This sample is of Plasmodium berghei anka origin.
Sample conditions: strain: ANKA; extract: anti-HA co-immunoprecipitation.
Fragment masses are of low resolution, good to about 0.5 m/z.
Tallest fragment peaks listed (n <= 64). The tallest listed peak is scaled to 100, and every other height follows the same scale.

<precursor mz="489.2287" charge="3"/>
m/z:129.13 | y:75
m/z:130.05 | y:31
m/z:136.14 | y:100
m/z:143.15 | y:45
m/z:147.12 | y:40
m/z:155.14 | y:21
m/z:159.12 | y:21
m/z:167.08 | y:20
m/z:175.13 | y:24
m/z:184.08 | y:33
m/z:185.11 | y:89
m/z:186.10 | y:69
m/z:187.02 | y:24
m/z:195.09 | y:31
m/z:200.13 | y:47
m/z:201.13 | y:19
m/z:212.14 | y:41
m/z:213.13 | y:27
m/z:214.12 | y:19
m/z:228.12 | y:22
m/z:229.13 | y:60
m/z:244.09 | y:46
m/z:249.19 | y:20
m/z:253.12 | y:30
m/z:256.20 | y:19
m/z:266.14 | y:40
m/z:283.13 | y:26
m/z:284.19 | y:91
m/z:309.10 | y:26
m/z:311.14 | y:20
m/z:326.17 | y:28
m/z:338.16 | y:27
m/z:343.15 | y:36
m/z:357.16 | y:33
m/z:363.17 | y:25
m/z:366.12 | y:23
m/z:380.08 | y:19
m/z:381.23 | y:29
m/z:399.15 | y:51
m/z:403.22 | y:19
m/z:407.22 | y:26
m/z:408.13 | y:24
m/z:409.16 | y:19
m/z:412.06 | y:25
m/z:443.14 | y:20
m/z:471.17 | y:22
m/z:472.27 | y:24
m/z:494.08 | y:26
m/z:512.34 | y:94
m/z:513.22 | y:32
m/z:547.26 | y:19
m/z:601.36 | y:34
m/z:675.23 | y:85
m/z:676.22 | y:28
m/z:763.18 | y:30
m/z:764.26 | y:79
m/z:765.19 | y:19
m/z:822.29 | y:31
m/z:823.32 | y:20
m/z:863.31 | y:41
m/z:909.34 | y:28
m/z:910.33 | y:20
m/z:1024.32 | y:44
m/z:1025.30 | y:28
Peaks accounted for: 147.12 y1 +K; 284.19 y2 +H; 399.15 y3 +D; 200.13 y3++; 512.34 y4 +I; 675.23 y5 +Y; 338.16 y5++; 822.29 y6 +F; 412.06 y6++; 909.34 y7 +S; 229.13 b2 +NN; 343.15 b3 +N; 129.13 y1-H2O; 266.14 y2-H2O; 381.23 y3-H2O; 326.17 b3-NH3; 136.14 Imm-Y; 513.22 y4 isotope; 676.22 y5 isotope; 823.32 y6 isotope; 910.33 y7 isotope
Best candidate: NNNVN[Deamidated]SFYIDHK [fairly confident]
Mods: deamidation on N5; Calculated monoisotopic mass: 1464.6634 Da; Mass error: +0.6 ppm; Bonds covered: 9 of 11; Precursor neutral mass: 1464.664 Da; Order not shown by the fragments: V4-N5